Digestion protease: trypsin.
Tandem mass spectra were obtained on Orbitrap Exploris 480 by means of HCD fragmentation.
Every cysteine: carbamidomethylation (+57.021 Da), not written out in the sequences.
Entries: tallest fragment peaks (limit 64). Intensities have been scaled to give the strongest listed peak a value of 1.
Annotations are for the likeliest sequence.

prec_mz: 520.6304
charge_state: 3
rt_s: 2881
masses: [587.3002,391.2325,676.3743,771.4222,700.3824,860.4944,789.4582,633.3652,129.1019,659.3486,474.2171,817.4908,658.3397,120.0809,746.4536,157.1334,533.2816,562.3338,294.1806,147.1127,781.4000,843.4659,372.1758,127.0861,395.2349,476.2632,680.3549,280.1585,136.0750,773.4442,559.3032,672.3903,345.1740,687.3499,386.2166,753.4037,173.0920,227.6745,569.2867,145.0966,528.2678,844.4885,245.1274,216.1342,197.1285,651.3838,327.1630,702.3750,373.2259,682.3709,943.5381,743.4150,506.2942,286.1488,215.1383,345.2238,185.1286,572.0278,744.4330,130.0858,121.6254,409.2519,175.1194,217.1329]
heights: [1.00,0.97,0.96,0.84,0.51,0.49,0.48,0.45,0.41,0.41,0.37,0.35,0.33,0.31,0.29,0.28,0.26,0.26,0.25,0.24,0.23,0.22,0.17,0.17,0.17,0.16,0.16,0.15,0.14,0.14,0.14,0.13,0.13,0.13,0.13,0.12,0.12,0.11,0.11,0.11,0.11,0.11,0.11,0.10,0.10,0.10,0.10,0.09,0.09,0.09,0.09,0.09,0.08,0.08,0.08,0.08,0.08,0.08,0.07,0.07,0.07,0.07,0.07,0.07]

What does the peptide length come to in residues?
13 amino acid residues.

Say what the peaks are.
y1 +K = 147.11 | y2 +F = 294.18 | y3 +P = 391.23 | y4 +K(carb) = 562.33 | y5 +N = 676.37 | y6 +I = 789.46 | y6^2 = 395.23 | y7 +A = 860.49 | b2 +SK = 216.13 | b3 +E = 345.17 | b3^2 = 173.09 | b4 +E = 474.22 | b5 +I = 587.30 | b6 +L = 700.38 | b7 +A = 771.42 | b7^2 = 386.22 | y1-H2O = 129.10 | y1-NH3 = 130.09 | y5-NH3 = 659.35 | y7-NH3 = 843.47 | b3-H2O = 327.16 | b5-H2O = 569.29 | b6-H2O = 682.37 | b7-H2O = 753.40 | a5 = 559.30 | a6 = 672.39 | LA-CO internal = 157.13 | LA internal = 185.13 | PF-CO internal = 217.13 | PF internal = 245.13 | NK(carb) internal = 286.15 | EEI internal = 372.18 | imm F = 120.08

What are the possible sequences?
SKEEILAINK(carb)PFK
ID confidence: high, 90%

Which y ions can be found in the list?
y1, y2, y3, y4, y5, y6 and y7.

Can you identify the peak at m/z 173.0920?
m/z 173.0920, ion b3^2, the first 3 residues (SKE), charge 2+.

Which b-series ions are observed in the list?
b2, b3, b4, b5, b6 and b7.

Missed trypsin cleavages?
Yes, 1: after K2.